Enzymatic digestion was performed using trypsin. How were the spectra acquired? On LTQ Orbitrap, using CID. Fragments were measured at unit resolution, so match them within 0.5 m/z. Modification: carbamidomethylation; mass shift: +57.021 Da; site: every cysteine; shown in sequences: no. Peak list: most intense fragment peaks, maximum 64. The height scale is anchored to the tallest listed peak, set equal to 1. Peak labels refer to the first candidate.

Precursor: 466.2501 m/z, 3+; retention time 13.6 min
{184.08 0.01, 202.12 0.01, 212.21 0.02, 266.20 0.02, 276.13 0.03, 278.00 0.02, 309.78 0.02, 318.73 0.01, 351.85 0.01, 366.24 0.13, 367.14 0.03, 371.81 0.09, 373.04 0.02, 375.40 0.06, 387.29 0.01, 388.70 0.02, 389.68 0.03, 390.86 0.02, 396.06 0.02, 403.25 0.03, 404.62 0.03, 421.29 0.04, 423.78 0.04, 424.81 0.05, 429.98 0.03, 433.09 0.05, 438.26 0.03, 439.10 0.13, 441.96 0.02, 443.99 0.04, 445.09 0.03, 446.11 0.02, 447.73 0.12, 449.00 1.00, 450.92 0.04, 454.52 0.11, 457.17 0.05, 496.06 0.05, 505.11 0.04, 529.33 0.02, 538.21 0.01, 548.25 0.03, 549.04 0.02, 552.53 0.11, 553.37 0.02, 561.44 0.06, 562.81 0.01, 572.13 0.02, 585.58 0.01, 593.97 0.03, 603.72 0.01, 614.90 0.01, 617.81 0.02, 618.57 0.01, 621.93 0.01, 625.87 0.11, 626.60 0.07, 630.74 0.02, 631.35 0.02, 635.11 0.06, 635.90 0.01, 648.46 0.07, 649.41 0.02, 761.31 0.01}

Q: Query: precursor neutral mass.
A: It comes to 1395.728 Da, via (m/z − 1.00728) × 3.

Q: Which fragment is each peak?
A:
- 276.13: b(2)+
- 375.40: y(6)++
- 403.25: y(3)-H2O+
- 421.29: y(3)+
- 552.53: y(10)-H2O++
- 561.44: y(10)++
- 648.46: b(6)+
- 649.41: b(6)+ isotope

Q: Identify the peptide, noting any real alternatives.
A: M(ox)KLGSDISKHHK
Chance of being right: 0.99

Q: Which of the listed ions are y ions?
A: y3, y6 and y10.

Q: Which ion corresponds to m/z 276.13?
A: Identity of m/z 276.13: b(2)+ - the first 2 residues (MK), charge 1+.

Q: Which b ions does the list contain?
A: b2 and b6.

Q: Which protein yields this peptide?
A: Helicase MOV-10 (MOV10, Q9HCE1), residues 93 to 104.